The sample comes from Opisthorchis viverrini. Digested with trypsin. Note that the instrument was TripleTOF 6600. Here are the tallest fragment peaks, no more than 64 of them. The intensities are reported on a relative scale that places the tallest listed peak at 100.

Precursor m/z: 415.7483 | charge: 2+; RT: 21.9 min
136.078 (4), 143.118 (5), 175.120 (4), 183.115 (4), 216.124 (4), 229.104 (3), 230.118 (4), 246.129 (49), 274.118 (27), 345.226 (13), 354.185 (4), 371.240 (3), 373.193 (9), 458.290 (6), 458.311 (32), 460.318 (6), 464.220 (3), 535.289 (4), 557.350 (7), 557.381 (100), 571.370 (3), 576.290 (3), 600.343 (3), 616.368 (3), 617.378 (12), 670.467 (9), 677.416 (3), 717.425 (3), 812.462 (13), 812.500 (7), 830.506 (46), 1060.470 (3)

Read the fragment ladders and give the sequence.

Converting the precursor at m/z 415.7483 (2+) to neutral mass gives 829.482 Da.

y ladder, read from the C-terminal end, beginning with water plus a proton (19.018):
y1 175.120: +156.102 = R
y3 345.226: +170.106 = a gap that may be A + V, or G + L/I (this step gives no order)
y4 458.311: +113.085 = L/I
y5 557.381: +99.070 = V
y6 670.467: +113.086 = L/I
From the final y ion to the whole peptide (MH+): 160.02 = C(+57.02)

That gives C(+57.02)LVL(170.106 Da)R; these steps do not settle the rest. Mass does not tell L from I, so L stands for either.

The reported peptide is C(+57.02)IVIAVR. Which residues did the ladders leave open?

AV accounts for the 170.106 gap (calc. 170.106).
The peptide's calculated mass is 829.484 Da.

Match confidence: confident, 99%
Fragment assignments: 175.12 y1; 246.13 a2; 345.23 y3; 373.19 b3; 458.31 y4; 557.38 y5; 670.47 y6